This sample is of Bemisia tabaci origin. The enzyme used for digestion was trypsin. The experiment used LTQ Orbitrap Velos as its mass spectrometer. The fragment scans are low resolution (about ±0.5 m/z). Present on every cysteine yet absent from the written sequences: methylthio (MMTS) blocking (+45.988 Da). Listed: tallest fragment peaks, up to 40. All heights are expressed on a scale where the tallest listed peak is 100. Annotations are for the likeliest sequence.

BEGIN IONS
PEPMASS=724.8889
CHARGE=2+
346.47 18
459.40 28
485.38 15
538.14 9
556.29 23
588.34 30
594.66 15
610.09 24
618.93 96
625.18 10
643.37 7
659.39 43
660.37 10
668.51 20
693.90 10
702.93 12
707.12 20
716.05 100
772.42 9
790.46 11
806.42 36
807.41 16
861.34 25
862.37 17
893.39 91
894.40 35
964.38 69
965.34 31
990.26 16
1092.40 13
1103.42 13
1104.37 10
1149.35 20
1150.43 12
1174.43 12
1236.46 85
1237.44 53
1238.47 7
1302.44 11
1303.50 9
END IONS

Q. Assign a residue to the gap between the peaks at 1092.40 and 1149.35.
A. The gap is 56.95, which matches glycine (G), residue mass 57.02.

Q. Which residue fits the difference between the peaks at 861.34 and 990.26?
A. The distance between the peaks is 128.92, which fits the residue mass of glutamate (E), 129.04.

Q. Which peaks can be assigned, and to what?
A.
y4: 459.40
y5: 588.34
y6: 659.39
y7: 806.42
y8: 893.39
y9: 964.38
y10: 1092.40
y11: 1149.35
y12: 1236.46
y12²⁺: 618.93
y13²⁺: 668.51
b5: 485.38
b6: 556.29
b7: 643.37
b8: 790.46
b9: 861.34
b10: 990.26
b11: 1103.42
b12: 1174.43
b13: 1302.44
b6-H2O: 538.14
b7-H2O: 625.18
b8-H2O: 772.42
precursor-H2O²⁺: 716.05
y6 M+1: 660.37
y7 M+1: 807.41
b9 M+1: 862.37
y8 M+1: 894.40
y9 M+1: 965.34
b11 M+1: 1104.37
y11 M+1: 1150.43
y12 M+1: 1237.44
b13 M+1: 1303.50

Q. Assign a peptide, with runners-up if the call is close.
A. IVSGQASFAELAQK (almost certain)

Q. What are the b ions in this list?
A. b5, b6, b7, b8, b9, b10, b11, b12 and b13.

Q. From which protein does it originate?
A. Peptidyl-prolyl cis-trans isomerase (BEMITA_LOCUS6716, A0A9P0AAP6), residues 98 to 111.

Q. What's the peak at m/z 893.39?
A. Assignment for m/z 893.39: y8, i.e. the last 8 residues (SFAELAQK), charge 1+.